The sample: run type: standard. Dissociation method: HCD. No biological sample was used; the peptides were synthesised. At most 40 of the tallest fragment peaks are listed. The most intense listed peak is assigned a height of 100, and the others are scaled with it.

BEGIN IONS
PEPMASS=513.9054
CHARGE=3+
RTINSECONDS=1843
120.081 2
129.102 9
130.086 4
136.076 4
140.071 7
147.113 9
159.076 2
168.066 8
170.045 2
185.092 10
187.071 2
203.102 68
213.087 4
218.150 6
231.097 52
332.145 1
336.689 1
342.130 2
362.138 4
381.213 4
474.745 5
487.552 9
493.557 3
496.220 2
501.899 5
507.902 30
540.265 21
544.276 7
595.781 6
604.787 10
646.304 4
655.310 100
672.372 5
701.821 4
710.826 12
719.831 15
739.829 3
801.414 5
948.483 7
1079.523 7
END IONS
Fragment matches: 120.081: imm. F, 129.102: y1-H2O, 130.086: y1-NH3, 136.076: imm. Y, 147.113: y1, 203.102: a2, 213.087: b2-H2O, 218.150: y2, 231.097: b2, 332.145: b3, 336.689: y5(2+), 362.138: int. TEM, 381.213: y3, 474.745: y7(2+), 507.902: parent-H2O(3+), 540.265: y8(2+), 544.276: y4, 595.781: y9-H2O(2+), 604.787: y9(2+), 646.304: y10-H2O(2+), 655.310: y10(2+), 672.372: y5, 710.826: y11-H2O(2+), 719.831: y11(2+), 801.414: y6, 948.483: y7, 1079.523: y8
Sequence: TETEMFEKYYAK
Posterior probability: 99%
Modified residues: none | Molecular formula: C70H102N14O23S | Calculated mass: 1538.6963 Da | Intensity explained: 87%